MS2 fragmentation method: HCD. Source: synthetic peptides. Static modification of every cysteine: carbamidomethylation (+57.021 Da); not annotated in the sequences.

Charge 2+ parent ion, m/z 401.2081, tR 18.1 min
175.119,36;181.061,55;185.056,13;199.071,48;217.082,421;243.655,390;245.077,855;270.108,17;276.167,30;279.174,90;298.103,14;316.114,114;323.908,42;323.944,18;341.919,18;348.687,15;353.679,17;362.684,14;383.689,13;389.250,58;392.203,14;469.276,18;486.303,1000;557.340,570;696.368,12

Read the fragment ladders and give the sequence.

Precursor m/z 401.2081 at 2+ works out to 800.402 Da neutral mass.

y series (read from the C-terminus; start 19.018, water plus a proton):
y1 175.119: +156.101 = R
y2 276.167: +101.048 = T
y3 389.250: +113.083 = L/I
y4 486.303: +97.053 = P
y5 557.340: +71.037 = A
From the last y ion to the whole peptide (MH+): 244.07 = possibly D + E, or M(+15.99) + P

b series read N-terminus first; origin at a proton (1.007):
b2 245.077: +244.070 = possibly D + E, or M(+15.99) + P
b3 316.114: +71.037 = A

Reading, N- to C-terminus: [244.070]APLTR (unresolved stretches are given as masses). Read L as L or I.

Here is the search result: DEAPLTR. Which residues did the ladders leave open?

244.070: DE, 244.070 by calculation
Its calculated mass is 800.403 Da, and the precursor gives 800.402.

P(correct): 99%
Assignments:
* 486.303 = y4
* 245.077 = b2
* 557.340 = y5
* 217.082 = a2
* 243.655 = y4^2
* 316.114 = b3
* 279.174 = y5^2
* 389.250 = y3
* 175.119 = y1
* 276.167 = y2
* 469.276 = y4-NH3
* 392.203 = precursor-H2O^2
* 298.103 = b3-H2O